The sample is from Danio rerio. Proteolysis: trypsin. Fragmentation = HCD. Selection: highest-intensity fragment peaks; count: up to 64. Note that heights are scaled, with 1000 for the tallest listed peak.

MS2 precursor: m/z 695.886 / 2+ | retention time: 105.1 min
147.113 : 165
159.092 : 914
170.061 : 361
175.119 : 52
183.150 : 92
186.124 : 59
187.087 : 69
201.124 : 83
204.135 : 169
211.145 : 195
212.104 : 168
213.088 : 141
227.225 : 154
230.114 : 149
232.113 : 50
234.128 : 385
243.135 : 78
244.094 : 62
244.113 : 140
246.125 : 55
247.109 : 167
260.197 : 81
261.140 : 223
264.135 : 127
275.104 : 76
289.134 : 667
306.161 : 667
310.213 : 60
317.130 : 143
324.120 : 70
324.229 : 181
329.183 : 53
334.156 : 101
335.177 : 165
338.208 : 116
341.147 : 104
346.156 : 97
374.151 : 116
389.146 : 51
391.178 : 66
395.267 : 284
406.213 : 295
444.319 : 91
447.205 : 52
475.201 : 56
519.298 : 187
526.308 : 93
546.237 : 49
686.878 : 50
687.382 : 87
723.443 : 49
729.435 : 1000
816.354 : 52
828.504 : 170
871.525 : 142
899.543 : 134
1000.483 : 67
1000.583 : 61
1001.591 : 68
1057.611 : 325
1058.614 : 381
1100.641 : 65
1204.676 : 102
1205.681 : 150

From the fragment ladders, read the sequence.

The precursor ion at m/z 695.886 carries charge 2+, so its neutral mass is 1389.757 Da.

y ions read from the C-terminal end; the starting point is water plus a proton (19.018):
y1 147.113: +128.095 = K
y2 204.135: +57.022 = G
y3 335.177: +131.042 = M
y4 406.213: +71.036 = A
y5 519.298: +113.085 = L/I
y7 729.435: +210.137 = a gap that may be L/I + P (this step gives no order)
y8 828.504: +99.069 = V
y9 899.543: +71.039 = A
y10 1000.583: +101.040 = T
y11 1057.611: +57.028 = G
y12 1204.676: +147.065 = F
Gap between the last y ion and the whole peptide (MH+): 186.09 = W

b ladder as read from the N-terminus, with a proton (1.007) as the base:
b2 334.156: +333.149 = a gap that may be F + W (this step gives no order)
b3 391.178: +57.022 = G

Together the steps give WFGTAV<210.137>LAMGK, with each open stretch written as its mass. Any L could be I.

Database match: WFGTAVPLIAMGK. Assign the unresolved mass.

Gap 210.137 -> PL (210.137)
The whole peptide comes to 1389.748 Da, against 1389.757 measured.

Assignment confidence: confident
Peak annotations: 147.113 is y1, 159.092 is Imm-W, 183.150 is internal PL-CO, 186.124 is y2-H2O, 204.135 is y2, 211.145 is internal PL, 212.104 is internal GTA-H2O, 230.114 is internal GTA, 306.161 is a2, 310.213 is internal VPL, 324.229 is internal PLI, 329.183 is internal GTAV, 334.156 is b2, 335.177 is y3, 391.178 is b3, 395.267 is internal PLIA, 406.213 is y4, 519.298 is y5, 526.308 is internal PLIAM, 686.878 is prec-H2O²⁺, 729.435 is y7, 828.504 is y8, 899.543 is y9, 1000.583 is y10, 1001.591 is y10+i, 1057.611 is y11, 1058.614 is y11+i, 1204.676 is y12, 1205.681 is y12+i